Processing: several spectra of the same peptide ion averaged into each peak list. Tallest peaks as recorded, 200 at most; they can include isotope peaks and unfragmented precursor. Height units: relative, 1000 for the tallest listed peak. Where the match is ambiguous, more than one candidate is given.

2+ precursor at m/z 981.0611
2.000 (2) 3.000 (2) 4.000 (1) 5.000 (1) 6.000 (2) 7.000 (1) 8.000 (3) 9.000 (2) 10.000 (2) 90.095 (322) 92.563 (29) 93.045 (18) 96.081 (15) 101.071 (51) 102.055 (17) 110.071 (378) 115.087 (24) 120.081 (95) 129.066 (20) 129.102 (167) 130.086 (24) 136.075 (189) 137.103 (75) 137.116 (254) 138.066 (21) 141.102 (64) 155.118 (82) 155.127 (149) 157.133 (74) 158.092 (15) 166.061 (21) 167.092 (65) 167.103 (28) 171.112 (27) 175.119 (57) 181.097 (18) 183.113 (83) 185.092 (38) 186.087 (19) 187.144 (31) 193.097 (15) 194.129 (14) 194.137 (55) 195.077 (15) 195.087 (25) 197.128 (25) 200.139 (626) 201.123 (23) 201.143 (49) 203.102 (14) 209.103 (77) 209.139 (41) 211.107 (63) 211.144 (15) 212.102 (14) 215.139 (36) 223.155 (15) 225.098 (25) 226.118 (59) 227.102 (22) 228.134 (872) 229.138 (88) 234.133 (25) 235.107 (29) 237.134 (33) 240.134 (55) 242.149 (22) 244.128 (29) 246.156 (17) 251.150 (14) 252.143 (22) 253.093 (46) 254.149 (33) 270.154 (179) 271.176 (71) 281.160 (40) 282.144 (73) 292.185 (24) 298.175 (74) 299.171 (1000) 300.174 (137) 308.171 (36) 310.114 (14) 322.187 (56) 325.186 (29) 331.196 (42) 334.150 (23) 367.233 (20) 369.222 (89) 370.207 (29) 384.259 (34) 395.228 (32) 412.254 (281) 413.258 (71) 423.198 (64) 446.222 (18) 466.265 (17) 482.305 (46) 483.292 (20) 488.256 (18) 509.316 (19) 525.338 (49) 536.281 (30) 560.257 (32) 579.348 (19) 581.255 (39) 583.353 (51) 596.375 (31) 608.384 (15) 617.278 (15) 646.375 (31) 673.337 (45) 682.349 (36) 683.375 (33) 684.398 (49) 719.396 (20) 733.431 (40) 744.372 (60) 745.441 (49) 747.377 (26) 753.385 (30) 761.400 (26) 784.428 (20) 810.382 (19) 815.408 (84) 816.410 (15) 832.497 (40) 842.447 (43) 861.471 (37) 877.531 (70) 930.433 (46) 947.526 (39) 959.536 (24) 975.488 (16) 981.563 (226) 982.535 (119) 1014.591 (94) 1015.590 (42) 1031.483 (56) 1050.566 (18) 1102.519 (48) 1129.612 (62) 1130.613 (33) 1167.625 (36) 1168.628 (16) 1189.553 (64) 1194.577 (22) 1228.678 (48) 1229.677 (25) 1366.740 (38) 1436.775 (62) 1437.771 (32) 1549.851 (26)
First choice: NIAIIAHVDHGK[+8.0142]TTLVDK[+8.0142]
Reliability: 0.99
Mods: a heavy SILAC label on K12 and a heavy SILAC label on K18; Formula: C74[13C]12H145N21[15N]4O26; Share of listed intensity explained: 63%; From protein: Large ribosomal subunit assembly factor BipA (bipA, P0DTT0); Organism: Escherichia coli; Order not shown by the fragments: N1-I2, G11-K12
Assignments: y1+ = 155.127, y2+ = 270.154, y3+ = 369.222, y4+ = 482.305, y5+ = 583.353, y6+ = 684.398, y8+ = 877.531, y9+ = 1014.591, y10+ = 1129.612, y11+ = 1228.678, y12++ = 683.375, y13+ = 1436.775, y14+ = 1549.851, b2+ = 228.134, b3+ = 299.171, b4+ = 412.254, b5+ = 525.338, b6+ = 596.375, b7+ = 733.431, b8+ = 832.497, b9+ = 947.526, y1-H2O+ = 137.116, y2-H2O+ = 252.143, b2-NH3+ = 211.107, b3-H2O+ = 281.160, b3-NH3+ = 282.144, b4-NH3+ = 395.228, b6-NH3+ = 579.348, a2+ = 200.139, a3+ = 271.176, a4+ = 384.259, internal HG-CO = 167.092, internal TT-H2O = 185.092, internal TL-CO = 187.144, internal GK[+8.0142] = 194.137, internal HG = 195.087, internal TL-H2O = 197.128, internal TT = 203.102, internal AH = 209.103, internal HV-CO = 209.139, internal TL = 215.139, internal DH-CO = 225.098, internal HV = 237.134, internal DH = 253.093, internal AHV = 308.171, internal DHG = 310.114, internal IAH = 322.187, internal HGK[+8.0142] = 331.196, internal AHVD = 423.198, internal DHGK[+8.0142] = 446.222, immonium H = 110.071, a2+ isotope = 201.143, b2+ isotope = 229.138, b3+ isotope = 300.174, b4+ isotope = 413.258, y9+ isotope = 1015.590, y10+ isotope = 1130.613, y11+ isotope = 1229.677, y13+ isotope = 1437.771

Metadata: Origin (species): Escherichia coli. Ion dissociation was performed by HCD.